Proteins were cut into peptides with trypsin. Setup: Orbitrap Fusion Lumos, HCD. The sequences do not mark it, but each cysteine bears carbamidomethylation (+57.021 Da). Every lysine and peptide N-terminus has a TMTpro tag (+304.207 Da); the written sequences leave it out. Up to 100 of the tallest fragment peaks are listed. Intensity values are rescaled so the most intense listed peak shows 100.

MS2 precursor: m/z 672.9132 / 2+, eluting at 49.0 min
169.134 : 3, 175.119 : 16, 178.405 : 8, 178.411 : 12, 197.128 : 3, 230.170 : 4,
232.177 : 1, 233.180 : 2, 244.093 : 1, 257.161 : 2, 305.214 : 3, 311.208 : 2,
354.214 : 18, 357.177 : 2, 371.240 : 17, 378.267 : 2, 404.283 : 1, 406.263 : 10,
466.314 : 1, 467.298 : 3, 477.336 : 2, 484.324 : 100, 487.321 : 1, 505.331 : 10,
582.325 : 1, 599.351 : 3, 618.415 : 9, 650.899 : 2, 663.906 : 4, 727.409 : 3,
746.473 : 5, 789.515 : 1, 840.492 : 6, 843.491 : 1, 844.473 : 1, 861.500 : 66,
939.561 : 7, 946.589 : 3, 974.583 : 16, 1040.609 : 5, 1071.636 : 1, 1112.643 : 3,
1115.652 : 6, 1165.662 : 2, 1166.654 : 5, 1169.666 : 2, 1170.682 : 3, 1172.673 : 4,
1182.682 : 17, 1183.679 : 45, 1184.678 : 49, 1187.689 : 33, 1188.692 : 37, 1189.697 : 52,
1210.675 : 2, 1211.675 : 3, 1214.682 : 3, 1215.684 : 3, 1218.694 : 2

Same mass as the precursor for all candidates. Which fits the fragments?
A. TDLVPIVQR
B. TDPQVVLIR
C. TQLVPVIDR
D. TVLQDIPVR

Candidate D: TVLQDIPVR. b and y ions matched to peaks: 4 for A, 4 for B, 6 for C and 14 for D.

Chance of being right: 0.99
Marked peaks:
ion	m/z
internal PV-CO	169.134
y1+	175.119
internal PV	197.128
internal QD	244.093
y2-NH3+	257.161
cleaved tag	305.214
y3-NH3+	354.214
internal LQD	357.177
y3+	371.240
a1+	378.267
b1+	406.263
y4-H2O+	466.314
y4-NH3+	467.298
a2+	477.336
y4+	484.324
b2-H2O+	487.321
b2+	505.331
y5-NH3+	582.325
y5+	599.351
b3+	618.415
precursor-H2O++	663.906
y6+	727.409
b4+	746.473
y7+	840.492
b5-H2O+	843.491
b5-NH3+	844.473
b5+	861.500
y8+	939.561
a6+	946.589
b6+	974.583
b7+	1071.636